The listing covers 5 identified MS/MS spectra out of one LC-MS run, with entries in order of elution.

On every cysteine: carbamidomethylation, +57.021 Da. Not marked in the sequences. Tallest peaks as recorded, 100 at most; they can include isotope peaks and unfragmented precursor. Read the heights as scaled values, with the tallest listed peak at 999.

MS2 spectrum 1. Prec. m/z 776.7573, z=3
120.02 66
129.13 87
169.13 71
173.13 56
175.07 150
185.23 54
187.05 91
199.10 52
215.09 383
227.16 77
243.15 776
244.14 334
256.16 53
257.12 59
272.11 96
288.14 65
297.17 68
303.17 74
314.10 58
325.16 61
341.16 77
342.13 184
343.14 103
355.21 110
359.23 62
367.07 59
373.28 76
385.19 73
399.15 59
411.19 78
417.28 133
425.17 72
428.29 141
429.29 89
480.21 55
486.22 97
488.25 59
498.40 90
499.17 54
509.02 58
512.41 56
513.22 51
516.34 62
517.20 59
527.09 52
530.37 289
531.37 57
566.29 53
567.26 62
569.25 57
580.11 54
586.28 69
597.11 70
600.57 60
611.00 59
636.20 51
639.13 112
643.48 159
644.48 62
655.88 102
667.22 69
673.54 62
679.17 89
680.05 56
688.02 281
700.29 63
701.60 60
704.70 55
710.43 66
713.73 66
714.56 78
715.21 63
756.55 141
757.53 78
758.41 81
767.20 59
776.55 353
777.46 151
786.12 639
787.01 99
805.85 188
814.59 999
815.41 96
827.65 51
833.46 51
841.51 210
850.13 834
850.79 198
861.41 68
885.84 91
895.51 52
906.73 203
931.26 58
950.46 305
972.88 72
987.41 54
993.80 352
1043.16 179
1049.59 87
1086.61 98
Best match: LEVSSIAGPVSSNNSELILNKR picked at isotope +1 (99%)
Fragment ions:
ion	m/z
y(15)^2	814.59
y(16)^2	850.13
b(2)	243.15
y(14)^2	786.12
a(2)	215.09
y(19)^2	993.80
y(18)^2	950.46
y(4)	530.37
y(12)^2	688.02
y(17)^2	906.73
b(3)	342.13
y(20)^2	1043.16
y(5)	643.48
y(1)	175.07
y(6)	756.55
y(3)	417.28
y(9)	1086.61
y(2)	303.17
b(5)	516.34
y(4) M+1	531.37

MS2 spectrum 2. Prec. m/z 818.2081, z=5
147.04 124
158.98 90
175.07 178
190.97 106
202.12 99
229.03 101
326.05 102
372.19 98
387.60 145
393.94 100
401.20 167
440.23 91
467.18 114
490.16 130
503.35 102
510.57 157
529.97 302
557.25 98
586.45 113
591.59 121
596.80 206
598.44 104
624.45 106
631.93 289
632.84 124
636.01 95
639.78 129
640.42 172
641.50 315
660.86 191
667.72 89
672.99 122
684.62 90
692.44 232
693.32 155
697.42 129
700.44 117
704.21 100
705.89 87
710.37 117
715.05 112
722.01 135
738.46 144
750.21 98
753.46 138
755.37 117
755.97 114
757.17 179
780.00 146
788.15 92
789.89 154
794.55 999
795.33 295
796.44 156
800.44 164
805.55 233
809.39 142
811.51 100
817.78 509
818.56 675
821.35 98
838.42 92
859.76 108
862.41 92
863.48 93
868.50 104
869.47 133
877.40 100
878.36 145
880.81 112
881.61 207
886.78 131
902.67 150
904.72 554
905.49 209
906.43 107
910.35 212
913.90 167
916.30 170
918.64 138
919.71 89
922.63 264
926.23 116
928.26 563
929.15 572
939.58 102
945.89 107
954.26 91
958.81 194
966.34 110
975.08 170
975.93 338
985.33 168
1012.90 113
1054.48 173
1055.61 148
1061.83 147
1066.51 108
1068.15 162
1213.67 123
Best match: NSAYKQIVDDGLAAQDQHSKLTDPVEAHDWLHGSLAR picked at isotope +1 (98%)
Fragment ions:
ion	m/z
y(14)^2	794.55
y(25)^3	928.26
y(24)^3 or b(8)	904.72
b(7)	805.55
b(6)	692.44
y(1)	175.07
y(9)	1054.48
y(6)	640.42
b(9)^2	510.57
y(7)	753.46
y(5)	503.35
y(8)	939.58
b(2)	202.12
b(15)^2	788.15
imm(W)	158.98

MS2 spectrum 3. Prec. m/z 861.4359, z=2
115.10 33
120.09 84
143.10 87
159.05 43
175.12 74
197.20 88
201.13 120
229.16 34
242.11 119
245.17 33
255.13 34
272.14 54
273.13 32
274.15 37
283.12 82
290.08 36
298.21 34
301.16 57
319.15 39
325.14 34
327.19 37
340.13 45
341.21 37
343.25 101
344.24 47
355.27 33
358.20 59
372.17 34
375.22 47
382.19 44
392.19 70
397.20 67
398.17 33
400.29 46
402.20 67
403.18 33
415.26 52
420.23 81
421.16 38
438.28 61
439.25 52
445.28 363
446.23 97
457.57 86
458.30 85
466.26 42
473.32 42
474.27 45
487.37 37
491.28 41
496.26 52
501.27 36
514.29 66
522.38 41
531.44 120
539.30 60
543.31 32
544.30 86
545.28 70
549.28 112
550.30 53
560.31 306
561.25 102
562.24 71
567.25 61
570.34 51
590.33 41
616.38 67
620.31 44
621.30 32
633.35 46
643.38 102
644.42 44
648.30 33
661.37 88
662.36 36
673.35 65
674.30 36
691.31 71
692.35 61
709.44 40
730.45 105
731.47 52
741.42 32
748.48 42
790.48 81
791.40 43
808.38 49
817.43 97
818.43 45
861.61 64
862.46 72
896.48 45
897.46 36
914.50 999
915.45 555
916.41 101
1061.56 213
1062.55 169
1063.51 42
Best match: AAVTGGGFFPSGLN[+0.9840]GNVR (95%)
Fragment ions:
ion	m/z
y(9)	914.50
y(9) M+1	915.45
y(4)	445.28
y(5)	560.31
y(10)	1061.56
y(10) M+1	1062.55
y(10)^2	531.44
b(3)	242.11
y(7)	730.45
y(5) M+1	561.25
b(8)-18	643.38
b(4)	343.25
y(4) M+1	446.23
y(8)	817.43
b(8)	661.37
b(2)	143.10
imm(F)	120.09
y(16)^2 or b(9)-18	790.48
y(1)	175.12
b(7)	514.29
y(6)	673.35
b(7)-18	496.26
y(7) M+1	731.47
b(9)	808.38
b(5)	400.29
y(8) M+1	818.43
y(9)-18	896.48
b(8)-18 M+1	644.42
b(5)-18	382.19
y(2)	274.15
y(6) M+1	674.30
b(8) M+1	662.36
a(5)	372.17
b(4)-18	325.14
a(2)	115.10
y(5)-17	543.31

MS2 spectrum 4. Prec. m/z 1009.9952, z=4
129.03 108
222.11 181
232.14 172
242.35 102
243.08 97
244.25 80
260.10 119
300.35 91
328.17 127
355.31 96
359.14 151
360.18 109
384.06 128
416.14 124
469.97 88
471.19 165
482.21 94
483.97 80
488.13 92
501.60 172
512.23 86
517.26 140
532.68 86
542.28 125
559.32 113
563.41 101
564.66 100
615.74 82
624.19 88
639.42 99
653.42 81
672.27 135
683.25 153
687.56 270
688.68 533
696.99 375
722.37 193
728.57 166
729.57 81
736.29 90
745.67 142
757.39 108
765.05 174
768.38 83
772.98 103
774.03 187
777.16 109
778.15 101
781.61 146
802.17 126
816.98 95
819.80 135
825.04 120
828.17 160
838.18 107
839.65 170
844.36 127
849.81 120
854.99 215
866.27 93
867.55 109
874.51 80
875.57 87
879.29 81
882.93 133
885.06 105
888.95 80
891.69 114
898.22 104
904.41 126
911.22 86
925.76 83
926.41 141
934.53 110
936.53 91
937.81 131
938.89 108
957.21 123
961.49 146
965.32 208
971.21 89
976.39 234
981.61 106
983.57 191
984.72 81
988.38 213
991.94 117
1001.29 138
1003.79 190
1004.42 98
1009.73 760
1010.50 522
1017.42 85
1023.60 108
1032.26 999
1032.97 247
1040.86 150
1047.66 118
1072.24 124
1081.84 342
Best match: QMVEAYDQVGGNVIGALEVPDSETDKYGIISPGKQDGR picked at isotope +1 (85%); alternatively QMVEAYDQVGGN[+0.9840]VIGALEVPDSETDKYGIISPGKQDGR (10%)
Deamidation and a 13C precursor both add about 1 Da.
Fragment ions (best match):
ion	m/z
y(19)^2	1032.26
y(19)^3	688.68
y(20)^2	1081.84
b(8)	965.32
b(6)	722.37
y(2)	232.14
b(3)	359.14
y(8)	844.36
b(2)	260.10
b(5)	559.32
y(7)	757.39
b(4)	488.13

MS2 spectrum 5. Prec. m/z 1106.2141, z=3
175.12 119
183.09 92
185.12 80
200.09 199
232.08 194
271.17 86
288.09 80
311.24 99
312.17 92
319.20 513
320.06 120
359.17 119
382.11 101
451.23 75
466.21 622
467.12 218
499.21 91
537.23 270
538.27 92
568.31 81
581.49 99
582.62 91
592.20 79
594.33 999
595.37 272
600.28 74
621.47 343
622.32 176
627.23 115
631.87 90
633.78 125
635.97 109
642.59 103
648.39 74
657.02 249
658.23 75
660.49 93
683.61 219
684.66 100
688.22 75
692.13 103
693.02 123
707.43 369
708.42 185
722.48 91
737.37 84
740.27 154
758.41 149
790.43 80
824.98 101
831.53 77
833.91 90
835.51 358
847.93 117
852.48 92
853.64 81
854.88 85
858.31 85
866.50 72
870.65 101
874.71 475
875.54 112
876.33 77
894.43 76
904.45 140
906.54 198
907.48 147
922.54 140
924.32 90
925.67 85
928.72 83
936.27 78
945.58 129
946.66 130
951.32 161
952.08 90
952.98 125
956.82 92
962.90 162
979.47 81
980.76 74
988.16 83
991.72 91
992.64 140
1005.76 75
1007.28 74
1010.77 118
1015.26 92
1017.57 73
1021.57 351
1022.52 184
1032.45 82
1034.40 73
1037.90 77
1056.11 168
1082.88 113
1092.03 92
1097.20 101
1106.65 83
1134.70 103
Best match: LAEHGITTVGDM[+15.9949]AALSEAQAQALDAQLGAFSGR picked at isotope +1 (95%)
Fragment ions:
ion	m/z
y(6)	594.33
y(4)	466.21
y(3)	319.20
y(7)	707.43
y(8)	835.51
y(10)	1021.57
b(6) or b(12)^2	621.47
y(6) M+1	595.37
y(5)	537.23
b(13)^2	657.02
y(4) M+1	467.12
y(9)	906.54
y(2)	232.08
y(7) M+1	708.42
y(10) M+1	1022.52
b(21)^2	1056.11
y(9) M+1	907.48
b(9)	922.54
y(1)	175.12
y(11)	1134.70
b(6)^2	311.24
y(5) M+1	538.27
b(7)	722.48
b(10)	979.47
b(2)	185.12
b(4)	451.23

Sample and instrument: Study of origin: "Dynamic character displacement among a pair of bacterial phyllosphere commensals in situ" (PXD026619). The study covers Rhizobium sp. Leaf68 and Sphingomonas sp. Leaf257. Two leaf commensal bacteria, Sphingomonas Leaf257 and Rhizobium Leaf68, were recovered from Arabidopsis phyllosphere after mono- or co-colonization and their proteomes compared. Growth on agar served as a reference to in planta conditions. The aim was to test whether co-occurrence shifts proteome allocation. Digestion enzyme: trypsin. The peptide ions were fragmented by HCD; the mass spectrometer was Orbitrap Fusion. The fragment scans are low resolution (about ±0.5 m/z).